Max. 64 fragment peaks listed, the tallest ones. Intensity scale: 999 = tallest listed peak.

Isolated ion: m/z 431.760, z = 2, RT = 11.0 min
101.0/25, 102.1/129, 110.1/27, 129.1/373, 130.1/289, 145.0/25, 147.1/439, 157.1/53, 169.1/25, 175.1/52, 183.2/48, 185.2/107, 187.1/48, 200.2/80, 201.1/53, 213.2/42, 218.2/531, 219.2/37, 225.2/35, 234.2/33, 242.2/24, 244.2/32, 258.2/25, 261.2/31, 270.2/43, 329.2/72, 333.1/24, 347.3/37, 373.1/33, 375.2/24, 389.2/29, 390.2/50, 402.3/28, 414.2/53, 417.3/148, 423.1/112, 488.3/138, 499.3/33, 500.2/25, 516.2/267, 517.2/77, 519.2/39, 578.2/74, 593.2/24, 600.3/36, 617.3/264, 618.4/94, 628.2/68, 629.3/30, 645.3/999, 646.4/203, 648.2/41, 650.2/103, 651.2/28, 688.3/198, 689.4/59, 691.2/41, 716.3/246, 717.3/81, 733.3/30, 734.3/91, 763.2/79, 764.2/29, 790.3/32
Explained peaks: 147.1: y1 +K | 218.2: y2 +A | 593.2: y5 +FVE | 270.2: b2 +RI | 417.3: b3 +F | 516.2: b4 +V | 645.3: b5 +E | 716.3: b6 +A | 200.2: y2-H2O | 329.2: y3-H2O | 499.3: b4-NH3 | 628.2: b5-NH3 | 242.2: a2 | 389.2: a3 | 488.3: a4 | 617.3: a5 | 129.1: a1 or y1-H2O | 688.3: y6-H2O or a6 | 517.2: b4 M+1 | 629.3: b5-NH3 M+1 | 646.4: b5 M+1 | 717.3: b6 M+1
Assignment: RIFVEAK
Match confidence: confident, 99%
PTMs: none
Monoisotopic mass: 861.5072 Da
Matched intensity: 66%
Bond coverage: 5 of 6
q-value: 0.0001
From protein: Mitogen-activated protein kinase kinase kinase 2 (MAP3K2, Q9Y2U5)
Neutral mass: 861.505 Da
Order not fixed by the main ion series: R1-I2

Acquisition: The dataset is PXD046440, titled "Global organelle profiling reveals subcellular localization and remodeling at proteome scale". Organisms in this study: Homo sapiens and Human coronavirus OC43. enzyme=trypsin. Recorded with HCD fragmentation (instrument: Orbitrap Fusion Lumos). Fragments were measured at unit resolution, so match them within 0.5 m/z.